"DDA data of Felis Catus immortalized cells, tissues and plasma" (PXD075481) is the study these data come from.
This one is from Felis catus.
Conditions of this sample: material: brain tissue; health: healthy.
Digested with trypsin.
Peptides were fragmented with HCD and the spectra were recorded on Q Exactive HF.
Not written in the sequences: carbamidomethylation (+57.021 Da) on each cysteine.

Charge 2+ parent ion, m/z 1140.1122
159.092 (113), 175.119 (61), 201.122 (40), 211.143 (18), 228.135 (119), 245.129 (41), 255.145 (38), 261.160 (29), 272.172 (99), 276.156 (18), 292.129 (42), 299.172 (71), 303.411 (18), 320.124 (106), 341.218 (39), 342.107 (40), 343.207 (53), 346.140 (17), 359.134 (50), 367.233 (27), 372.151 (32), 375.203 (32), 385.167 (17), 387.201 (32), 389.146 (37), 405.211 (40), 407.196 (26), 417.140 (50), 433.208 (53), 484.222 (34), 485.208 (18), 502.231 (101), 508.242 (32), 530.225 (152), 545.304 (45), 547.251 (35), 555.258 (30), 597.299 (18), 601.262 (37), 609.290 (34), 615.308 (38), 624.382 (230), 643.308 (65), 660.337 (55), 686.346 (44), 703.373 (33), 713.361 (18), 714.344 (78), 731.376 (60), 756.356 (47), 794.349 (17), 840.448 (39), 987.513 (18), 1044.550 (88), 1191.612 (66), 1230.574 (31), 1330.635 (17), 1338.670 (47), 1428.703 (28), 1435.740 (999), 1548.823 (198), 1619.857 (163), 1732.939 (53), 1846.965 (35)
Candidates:
1. N(+0.98)GFLNLALPFFGFSEPLAAPR | fairly confident
Formula: C110H159N25O28; Theoretical neutral mass: 2278.1786 Da; Error: +13.7 ppm; Bonds covered: 15 of 20; Protein: Ubiquitin-like modifier-activating enzyme 1 (UBA1, A0ABI7WAR7); Location: 938-958; Observed mass: 2278.210 Da; Residues whose order the peaks leave open: N1-F3, S14-E15, P16-A18
Peak annotations: y1+ (175.119), int. LP (211.143), int. LN (228.135), int. PF (245.129), y2-NH3+ (255.145), int. FL (261.160), y2+ (272.172), a3+ (292.129), int. NLA (299.172), b3+ (320.124), int. LNL (341.218), y3+ (343.207), int. FLN (375.203), a4+ (405.211), b4+ (433.208), b5-NH3+ (530.225), b5+ (547.251), y6+ (624.382), b6-NH3+ (643.308), b6+ (660.337), a7+ (703.373), b7-H2O+ (713.361), b7-NH3+ (714.344), b7+ (731.376), y8+ (840.448), y9+ (987.513), y10+ (1044.550), y11+ (1191.612), y12+ (1338.670), y13+ (1435.740), y14+ (1548.823), y15+ (1619.857), y16+ (1732.939), y17+ (1846.965)